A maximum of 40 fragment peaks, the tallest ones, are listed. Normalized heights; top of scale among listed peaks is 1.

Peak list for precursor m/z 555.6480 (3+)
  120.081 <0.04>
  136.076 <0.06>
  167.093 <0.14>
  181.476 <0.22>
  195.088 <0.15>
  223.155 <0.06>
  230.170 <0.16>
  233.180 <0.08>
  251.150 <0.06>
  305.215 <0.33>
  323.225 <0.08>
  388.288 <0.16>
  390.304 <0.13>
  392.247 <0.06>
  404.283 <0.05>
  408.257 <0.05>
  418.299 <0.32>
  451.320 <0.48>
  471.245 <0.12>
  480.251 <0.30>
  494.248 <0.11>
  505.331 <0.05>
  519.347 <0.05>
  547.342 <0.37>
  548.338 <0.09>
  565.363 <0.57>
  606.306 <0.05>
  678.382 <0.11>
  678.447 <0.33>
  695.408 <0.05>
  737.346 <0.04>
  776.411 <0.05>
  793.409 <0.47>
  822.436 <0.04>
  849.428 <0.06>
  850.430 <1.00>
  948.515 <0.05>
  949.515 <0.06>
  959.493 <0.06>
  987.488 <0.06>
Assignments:
y1+	451.320
y2+	565.363
y3+	678.447
y4++	408.257
b1+	418.299
b2+	547.342
b3+	678.382
b4+	793.409
b5+	850.430
b6+	987.488
b6++	494.248
y2-NH3+	548.338
a1+	390.304
a2+	519.347
a5+	822.436
a6+	959.493
GH-CO internal	167.093
GH internal	195.088
HL-CO internal	223.155
HL internal	251.150
intact tag	305.215
Matches:
  [+304.2071]-LEMDGHLNK[+304.2071] - firm
PTMs: a TMTpro tag on the N-terminus and a TMTpro tag on K9 | Formula: C60[13C]14H123N15[15N]4O21S | Precursor mass error: +0.5 ppm | Matched intensity: 74% | Bond coverage: 8 of 8 | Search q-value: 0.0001 | Protein match: 45 kDa calcium-binding protein (Sdf4, Q61112) | Location: 66-74 | Taxon: Mus musculus | Measured neutral mass: 1663.922 Da

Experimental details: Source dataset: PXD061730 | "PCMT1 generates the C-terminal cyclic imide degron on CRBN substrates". The study covers Homo sapiens and Mus musculus. Urea lysis, reduction and alkylation, methanol-chloroform precipitation, Lys-C/trypsin digestion, TMTpro 16-plex labelling, high-pH reverse-phase fractionation into 20 pooled fractions, LC-MS/MS on an Orbitrap Eclipse. The protease here was trypsin. The fragmentation method was HCD, and the measurements were made on Orbitrap Eclipse.